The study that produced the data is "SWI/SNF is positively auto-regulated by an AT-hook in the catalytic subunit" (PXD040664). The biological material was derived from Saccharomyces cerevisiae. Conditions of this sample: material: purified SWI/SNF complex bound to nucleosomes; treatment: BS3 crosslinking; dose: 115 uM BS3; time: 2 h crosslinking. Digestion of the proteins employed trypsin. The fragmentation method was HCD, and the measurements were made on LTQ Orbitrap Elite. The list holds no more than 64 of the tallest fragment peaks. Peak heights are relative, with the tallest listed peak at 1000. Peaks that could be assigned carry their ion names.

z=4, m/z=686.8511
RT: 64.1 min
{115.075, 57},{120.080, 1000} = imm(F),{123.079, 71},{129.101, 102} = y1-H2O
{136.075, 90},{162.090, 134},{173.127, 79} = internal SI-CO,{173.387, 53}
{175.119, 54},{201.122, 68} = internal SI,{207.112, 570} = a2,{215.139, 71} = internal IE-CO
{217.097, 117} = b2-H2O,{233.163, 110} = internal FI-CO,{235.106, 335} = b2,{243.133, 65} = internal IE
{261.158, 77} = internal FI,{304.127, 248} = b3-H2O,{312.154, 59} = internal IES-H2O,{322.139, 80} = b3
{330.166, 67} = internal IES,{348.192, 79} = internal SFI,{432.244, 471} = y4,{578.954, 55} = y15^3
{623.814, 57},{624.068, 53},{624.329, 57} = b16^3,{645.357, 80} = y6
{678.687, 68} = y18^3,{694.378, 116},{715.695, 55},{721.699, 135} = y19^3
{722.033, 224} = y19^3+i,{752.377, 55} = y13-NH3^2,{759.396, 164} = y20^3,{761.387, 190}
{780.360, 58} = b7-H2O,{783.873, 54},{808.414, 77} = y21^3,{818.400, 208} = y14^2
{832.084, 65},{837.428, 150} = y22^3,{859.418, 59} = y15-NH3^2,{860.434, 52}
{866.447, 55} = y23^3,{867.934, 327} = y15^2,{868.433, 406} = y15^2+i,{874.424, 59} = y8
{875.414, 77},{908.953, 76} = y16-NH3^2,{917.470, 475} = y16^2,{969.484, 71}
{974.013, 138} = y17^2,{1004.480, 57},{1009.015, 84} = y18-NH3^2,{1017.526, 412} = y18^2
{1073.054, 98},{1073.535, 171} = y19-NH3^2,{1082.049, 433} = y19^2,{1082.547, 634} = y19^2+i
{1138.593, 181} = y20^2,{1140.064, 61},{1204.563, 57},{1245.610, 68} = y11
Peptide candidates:
#1 FSSFIESIVVDFKNKENDNVPSTK [98%]
Chemical formula: C123H190N30O41
Backbone bonds with an ion: 14 of 23
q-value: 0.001
Source protein: Transcription regulatory protein SNF12 (SNF12, P53628)
Protein positions: 178-201